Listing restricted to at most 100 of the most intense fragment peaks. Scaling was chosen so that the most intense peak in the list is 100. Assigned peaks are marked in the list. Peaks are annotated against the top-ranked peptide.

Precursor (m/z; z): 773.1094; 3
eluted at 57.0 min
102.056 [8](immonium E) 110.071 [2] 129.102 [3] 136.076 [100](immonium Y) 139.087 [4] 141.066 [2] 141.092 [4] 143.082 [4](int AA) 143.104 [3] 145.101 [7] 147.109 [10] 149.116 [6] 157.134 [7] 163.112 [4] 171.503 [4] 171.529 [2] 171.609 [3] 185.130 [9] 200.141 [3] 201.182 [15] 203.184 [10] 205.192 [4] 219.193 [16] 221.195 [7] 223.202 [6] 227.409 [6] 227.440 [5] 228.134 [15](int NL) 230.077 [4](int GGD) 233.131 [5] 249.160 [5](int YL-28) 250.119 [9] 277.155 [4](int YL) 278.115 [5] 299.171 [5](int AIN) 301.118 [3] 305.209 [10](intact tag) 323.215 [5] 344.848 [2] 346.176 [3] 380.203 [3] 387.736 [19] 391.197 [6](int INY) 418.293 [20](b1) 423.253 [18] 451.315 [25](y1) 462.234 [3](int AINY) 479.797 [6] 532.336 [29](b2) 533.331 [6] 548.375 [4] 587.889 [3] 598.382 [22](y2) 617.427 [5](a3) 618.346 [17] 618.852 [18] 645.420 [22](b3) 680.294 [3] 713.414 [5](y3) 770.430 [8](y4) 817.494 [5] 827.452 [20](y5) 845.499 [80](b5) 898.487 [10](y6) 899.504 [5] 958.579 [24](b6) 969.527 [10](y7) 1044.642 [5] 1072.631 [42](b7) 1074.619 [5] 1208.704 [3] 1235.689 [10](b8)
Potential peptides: {"[iTRAQ8plex]-LNLEAINYLAAGGDFK[iTRAQ8plex]": "90%"}
Elemental formula: C92[13C]14H169N25[15N]2O30 | Theoretical neutral mass: 2316.2939 Da | Backbone bonds with an ion: 14 of 15 | Neutral mass: 2316.306 Da | Order not shown by the fragments: E4-A5

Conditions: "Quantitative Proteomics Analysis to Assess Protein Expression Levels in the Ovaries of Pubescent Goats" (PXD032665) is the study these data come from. Sample species: Capra hircus. Recorded for this sample: strain: Anhui white goat; material: ovary; itraq mix: prepubertal and pubertal ovaries. Enzyme used for proteolysis: trypsin. Instrument: Q Exactive HF.